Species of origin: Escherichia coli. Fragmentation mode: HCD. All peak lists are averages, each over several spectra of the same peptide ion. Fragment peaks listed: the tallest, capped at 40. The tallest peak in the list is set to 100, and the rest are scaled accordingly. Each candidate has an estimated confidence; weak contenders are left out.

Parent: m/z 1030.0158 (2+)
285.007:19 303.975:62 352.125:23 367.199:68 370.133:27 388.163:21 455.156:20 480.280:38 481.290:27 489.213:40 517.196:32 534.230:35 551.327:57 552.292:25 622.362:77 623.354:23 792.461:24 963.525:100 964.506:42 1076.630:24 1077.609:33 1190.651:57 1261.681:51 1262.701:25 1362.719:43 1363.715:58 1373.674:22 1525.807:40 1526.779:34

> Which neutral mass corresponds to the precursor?
By the relation M = (m/z − 1.00728) × 2, M is 2058.017 Da.

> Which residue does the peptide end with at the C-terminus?
Lysine [K].

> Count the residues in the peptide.
Its length is 20 residues.

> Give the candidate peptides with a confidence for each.
  GTNNFYTANLGNGIAAIGYK (0.99)

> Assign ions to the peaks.
367.199	y3+
480.280	y4+
551.327	y5+
622.362	y6+
792.461	y8+
963.525	y10+
1076.630	y11+
1190.651	y12+
1261.681	y13+
1362.719	y14+
1525.807	y15+
534.230	b5+
370.133	b4-NH3+
517.196	b5-NH3+
1262.701	y13+ M+1
1363.715	y14+ M+1